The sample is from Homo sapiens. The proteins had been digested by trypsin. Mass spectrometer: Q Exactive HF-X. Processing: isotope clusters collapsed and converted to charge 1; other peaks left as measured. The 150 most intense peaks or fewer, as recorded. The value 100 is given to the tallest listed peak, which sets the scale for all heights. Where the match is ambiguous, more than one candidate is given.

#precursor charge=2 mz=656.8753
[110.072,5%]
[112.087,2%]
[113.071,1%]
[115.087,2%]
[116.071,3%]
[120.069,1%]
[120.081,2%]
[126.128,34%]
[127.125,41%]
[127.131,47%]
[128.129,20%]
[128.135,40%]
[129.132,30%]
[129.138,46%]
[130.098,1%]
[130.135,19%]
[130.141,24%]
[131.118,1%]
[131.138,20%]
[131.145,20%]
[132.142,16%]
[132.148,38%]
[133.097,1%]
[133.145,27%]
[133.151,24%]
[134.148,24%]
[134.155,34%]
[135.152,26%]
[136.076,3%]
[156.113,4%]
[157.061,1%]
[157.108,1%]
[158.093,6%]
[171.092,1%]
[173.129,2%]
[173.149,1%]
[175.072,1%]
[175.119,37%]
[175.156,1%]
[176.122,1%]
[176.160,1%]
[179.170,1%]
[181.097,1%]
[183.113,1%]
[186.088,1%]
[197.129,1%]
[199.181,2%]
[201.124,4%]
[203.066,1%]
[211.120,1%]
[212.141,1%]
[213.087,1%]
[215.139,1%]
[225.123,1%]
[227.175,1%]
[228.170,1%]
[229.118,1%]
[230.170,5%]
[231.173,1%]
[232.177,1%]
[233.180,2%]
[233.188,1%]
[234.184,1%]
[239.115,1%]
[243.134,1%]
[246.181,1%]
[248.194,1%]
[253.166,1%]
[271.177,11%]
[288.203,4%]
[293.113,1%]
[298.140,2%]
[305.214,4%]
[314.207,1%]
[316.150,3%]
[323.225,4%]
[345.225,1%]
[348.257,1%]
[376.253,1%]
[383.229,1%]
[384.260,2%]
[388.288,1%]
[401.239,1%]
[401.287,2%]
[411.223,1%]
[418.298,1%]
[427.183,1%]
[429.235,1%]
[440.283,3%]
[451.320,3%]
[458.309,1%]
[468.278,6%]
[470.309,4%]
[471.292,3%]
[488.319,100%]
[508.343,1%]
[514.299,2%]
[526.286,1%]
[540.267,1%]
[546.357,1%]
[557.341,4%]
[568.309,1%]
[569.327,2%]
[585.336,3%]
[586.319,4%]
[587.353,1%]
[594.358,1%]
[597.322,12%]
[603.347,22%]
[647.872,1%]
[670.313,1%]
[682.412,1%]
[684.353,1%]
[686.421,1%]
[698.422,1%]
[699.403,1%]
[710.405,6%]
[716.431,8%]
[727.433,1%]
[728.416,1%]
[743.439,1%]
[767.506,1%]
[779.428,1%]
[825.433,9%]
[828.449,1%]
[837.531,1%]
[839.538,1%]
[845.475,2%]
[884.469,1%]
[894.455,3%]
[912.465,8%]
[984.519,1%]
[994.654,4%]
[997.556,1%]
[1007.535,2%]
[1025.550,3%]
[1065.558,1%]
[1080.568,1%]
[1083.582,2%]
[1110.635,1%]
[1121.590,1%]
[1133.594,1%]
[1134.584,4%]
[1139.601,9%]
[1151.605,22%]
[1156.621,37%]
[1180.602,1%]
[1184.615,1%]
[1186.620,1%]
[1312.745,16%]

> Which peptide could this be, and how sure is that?
* (+304.21)-YEIN(+0.98)SLIR [99%]

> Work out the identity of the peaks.
- 112.087: imm. R-NH3
- 126.128: tag reporter
- 127.125: tag reporter
- 127.131: tag reporter
- 128.129: tag reporter
- 128.135: tag reporter
- 129.132: tag reporter
- 129.138: tag reporter
- 130.135: tag reporter
- 130.141: tag reporter
- 131.138: tag reporter
- 131.145: tag reporter
- 132.142: tag reporter
- 132.148: tag reporter
- 133.145: tag reporter
- 133.151: tag reporter
- 134.148: tag reporter
- 134.155: tag reporter
- 135.152: tag reporter
- 136.076: imm. Y
- 157.108: y1-H2O
- 158.093: y1-NH3
- 173.129: internal SL-CO
- 175.072: internal N(+0.98)S-CO
- 175.119: y1
- 176.122: y1 iso1
- 183.113: internal SL-H2O
- 199.181: internal LI-CO
- 201.124: internal SL
- 203.066: internal N(+0.98)S
- 215.139: internal EI-CO
- 225.123: internal EI-H2O
- 227.175: internal LI
- 229.118: internal IN(+0.98)
- 243.134: internal EI
- 271.177: y2-NH3
- 288.203: y2
- 298.140: internal IN(+0.98)S-H2O
- 305.214: intact tag
- 314.207: internal SLI
- 316.150: internal IN(+0.98)S
- 384.260: y3-NH3
- 401.287: y3
- 429.235: internal IN(+0.98)SL
- 440.283: a1
- 468.278: b1
- 470.309: y4-H2O
- 471.292: y4-NH3
- 488.319: y4
- 569.327: a2
- 585.336: y5-H2O
- 586.319: y5-NH3
- 597.322: b2
- 603.347: y5
- 647.872: precursor-H2O^2+
- 682.412: a3
- 698.422: y6-H2O
- 699.403: y6-NH3
- 710.405: b3
- 716.431: y6
- 825.433: b4
- 828.449: y7-NH3
- 845.475: y7
- 884.469: a5
- 894.455: b5-H2O
- 912.465: b5
- 997.556: a6
- 1007.535: b6-H2O
- 1025.550: b6
- 1312.745: precursor

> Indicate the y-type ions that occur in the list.
y1, y2, y3, y4, y5, y6 and y7.

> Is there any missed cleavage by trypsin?
Count: 0.